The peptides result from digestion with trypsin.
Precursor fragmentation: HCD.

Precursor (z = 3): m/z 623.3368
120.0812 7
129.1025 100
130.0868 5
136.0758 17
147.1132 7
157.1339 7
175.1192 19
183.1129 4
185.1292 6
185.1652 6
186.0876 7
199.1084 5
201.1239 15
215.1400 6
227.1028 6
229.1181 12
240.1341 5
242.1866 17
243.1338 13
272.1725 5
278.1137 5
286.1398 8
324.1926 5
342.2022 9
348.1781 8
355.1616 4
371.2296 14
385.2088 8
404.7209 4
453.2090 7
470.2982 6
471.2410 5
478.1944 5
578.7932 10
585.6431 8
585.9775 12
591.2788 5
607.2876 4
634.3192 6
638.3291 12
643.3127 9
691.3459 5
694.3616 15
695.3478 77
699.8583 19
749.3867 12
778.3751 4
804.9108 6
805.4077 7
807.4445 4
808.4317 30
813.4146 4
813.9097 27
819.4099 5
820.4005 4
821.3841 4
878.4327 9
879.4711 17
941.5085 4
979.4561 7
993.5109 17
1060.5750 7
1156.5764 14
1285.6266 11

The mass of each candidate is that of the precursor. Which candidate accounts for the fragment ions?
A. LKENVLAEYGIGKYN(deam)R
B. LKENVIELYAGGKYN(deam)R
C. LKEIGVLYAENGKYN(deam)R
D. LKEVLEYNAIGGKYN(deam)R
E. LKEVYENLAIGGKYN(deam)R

Best fit: D
For the b and y ions, the match counts are 10 for A, 9 for B, 7 for C, 20 for D and 15 for E.

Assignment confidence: almost certain, 99%
Explained peaks:
Y immonium 136.0758
internal AI-CO 157.1339
y1 175.1192
internal AI 185.1292
internal NA 186.0876
internal EV-CO 201.1239
internal LE-CO 215.1400
internal EV 229.1181
b2 242.1866
internal LE 243.1338
internal YN 278.1137
internal EVL-H2O 324.1926
internal EVL 342.2022
y6(2+) 348.1781
b3 371.2296
y7(2+) 404.7209
y3 453.2090
b4 470.2982
internal EYNA 478.1944
y10(2+) 578.7932
y15(3+) 585.6431
y15(3+) iso1 585.9775
y5 638.3291
y11(2+) 643.3127
y12-NH3(2+) 691.3459
y6 695.3478
y12(2+) 699.8583
y13(2+) 749.3867
y14-H2O(2+) 804.9108
y14-H2O(2+) iso1 805.4077
y7 808.4317
y14(2+) 813.9097
y8 879.4711
y9 993.5109
b9 1060.5750
y10 1156.5764
y11 1285.6266